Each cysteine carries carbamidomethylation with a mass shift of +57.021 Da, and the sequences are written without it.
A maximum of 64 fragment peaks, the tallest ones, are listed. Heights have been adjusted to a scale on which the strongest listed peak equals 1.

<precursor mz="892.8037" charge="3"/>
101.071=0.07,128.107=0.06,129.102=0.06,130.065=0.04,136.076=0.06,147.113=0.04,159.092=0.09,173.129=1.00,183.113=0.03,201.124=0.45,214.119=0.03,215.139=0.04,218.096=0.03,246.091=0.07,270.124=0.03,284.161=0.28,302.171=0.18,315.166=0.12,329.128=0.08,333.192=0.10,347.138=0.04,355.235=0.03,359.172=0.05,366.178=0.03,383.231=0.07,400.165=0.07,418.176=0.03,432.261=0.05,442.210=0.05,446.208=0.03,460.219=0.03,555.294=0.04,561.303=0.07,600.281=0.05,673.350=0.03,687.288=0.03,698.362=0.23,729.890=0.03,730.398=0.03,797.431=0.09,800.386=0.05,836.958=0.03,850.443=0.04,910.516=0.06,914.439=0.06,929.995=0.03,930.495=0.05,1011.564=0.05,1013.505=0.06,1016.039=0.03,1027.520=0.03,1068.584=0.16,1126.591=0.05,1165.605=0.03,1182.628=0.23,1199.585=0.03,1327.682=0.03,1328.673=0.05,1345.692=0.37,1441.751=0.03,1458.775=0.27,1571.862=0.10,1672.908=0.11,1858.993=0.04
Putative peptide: TVTVNMTAWTIIYNGTLVHEVWK
Conf.: 99%
Alternatives: none
Modifications: none
Elemental formula: C124H190N30O34S
Monoisotopic mass: 2675.3781 Da
Backbone bonds with an ion: 18 of 22
Source protein: Protein-glutamine gamma-glutamyltransferase E (TGM3, Q08188)
Taxon: Homo sapiens
Neutral mass: 2675.389 Da
Fragment assignments: 129.102 -> y1-H2O | 136.076 -> immonium Y | 147.113 -> y1 | 159.092 -> immonium W | 173.129 -> a2 | 183.113 -> b2-H2O | 201.124 -> b2 | 214.119 -> internal-VN | 215.139 -> internal-TI | 218.096 -> internal-NM-CO | 246.091 -> internal-NM | 284.161 -> b3-H2O | 302.171 -> b3 | 315.166 -> internal-TVN | 329.128 -> internal-NMT-H2O | 333.192 -> y2 | 347.138 -> internal-NMT | 359.172 -> internal-TAW | 366.178 -> internal-VHE | 383.231 -> b4-H2O | 418.176 -> internal-NMTA | 432.261 -> y3 | 446.208 -> internal-TVNM | 460.219 -> internal-TAWT | 561.303 -> y4 | 673.350 -> y11²⁺ | 698.362 -> y5 | 729.890 -> y12²⁺ | 730.398 -> y12²⁺ isotope | 797.431 -> y6 | 836.958 -> y14²⁺ | 910.516 -> y7 | 929.995 -> y15²⁺ | 930.495 -> y15²⁺ isotope | 1011.564 -> y8 | 1016.039 -> y17²⁺ | 1068.584 -> y9 | 1165.605 -> y10-NH3 | 1182.628 -> y10 | 1327.682 -> y11-H2O | 1328.673 -> y11-NH3 | 1345.692 -> y11 | 1441.751 -> y12-NH3 | 1458.775 -> y12 | 1571.862 -> y13 | 1672.908 -> y14 | 1858.993 -> y15

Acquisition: The material is from Homo sapiens. Experimental condition: material: stimulated saliva; extract: LysC and trypsin digest; method: nano-LC C18 reversed phase, Q Exactive HF, top12 DDA HCD. Enzyme used for proteolysis: trypsin. Fragmentation method: HCD.